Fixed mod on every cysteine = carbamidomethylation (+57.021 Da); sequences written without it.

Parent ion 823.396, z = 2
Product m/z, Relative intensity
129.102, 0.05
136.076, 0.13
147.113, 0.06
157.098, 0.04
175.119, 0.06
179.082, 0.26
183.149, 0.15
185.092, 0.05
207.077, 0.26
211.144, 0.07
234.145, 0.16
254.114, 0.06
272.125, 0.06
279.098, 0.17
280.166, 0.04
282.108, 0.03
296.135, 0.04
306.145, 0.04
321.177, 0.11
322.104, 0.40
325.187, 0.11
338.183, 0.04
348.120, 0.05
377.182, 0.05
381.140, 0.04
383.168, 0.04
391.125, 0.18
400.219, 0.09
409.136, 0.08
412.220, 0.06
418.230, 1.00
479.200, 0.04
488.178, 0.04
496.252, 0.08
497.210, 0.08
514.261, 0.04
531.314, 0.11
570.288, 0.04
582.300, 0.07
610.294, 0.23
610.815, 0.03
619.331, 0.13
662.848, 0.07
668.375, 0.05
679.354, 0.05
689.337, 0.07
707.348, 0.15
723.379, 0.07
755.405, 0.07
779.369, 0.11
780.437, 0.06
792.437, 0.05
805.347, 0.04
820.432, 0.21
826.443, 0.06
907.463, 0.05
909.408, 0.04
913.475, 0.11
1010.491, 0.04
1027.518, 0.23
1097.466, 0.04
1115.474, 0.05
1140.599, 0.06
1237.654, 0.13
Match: [Carbamyl]-YDSPINSASHIPSSK (confident)
Theoretical neutral mass: 1644.7744 Da
Intensity explained: 73%
Bond coverage: 14 of 14
Protein: Actin-binding LIM protein 1 (ABLIM1, O14639)
Location: 638-652
Organism: Homo sapiens
Precursor neutral mass: 1644.777 Da
Assigned peaks: 147.113 y1; 234.145 y2; 321.177 y3; 418.230 y4; 531.314 y5; 668.375 y6; 755.405 y7; 826.443 y8; 913.475 y9; 1027.518 y10; 514.261 y10(2+); 1140.599 y11; 1237.654 y12; 619.331 y12(2+); 662.848 y13(2+); 207.077 b1; 322.104 b2; 409.136 b3; 1115.474 b10; 129.102 y1-18; 400.219 y4-18; 1010.491 y10-17; 610.815 y12-17(2+); 391.125 b3-18; 488.178 b4-18; 1097.466 b10-18; 179.082 a1; 381.140 a3; 157.098 internal SP-28; 183.149 internal PI-28; 185.092 internal SP; 211.144 internal PI; 254.114 internal PSS-18; 272.125 internal PSS; 296.135 internal ASH; 325.187 internal PIN; 338.183 internal SHI; 383.168 internal SASH; 412.220 internal SPIN; 570.288 internal PINSAS; 136.076 Imm-Y

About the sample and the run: Sample organism: Homo sapiens. Sample conditions: clinical group: histologically normal; time: adult; material: CD4+ T cells; extract: basic reversed-phase peptide fractionation; method: basic reversed-phase fractionation, LTQ Orbitrap Elite; fraction: 14. The digestion used trypsin. The fragments were produced by HCD.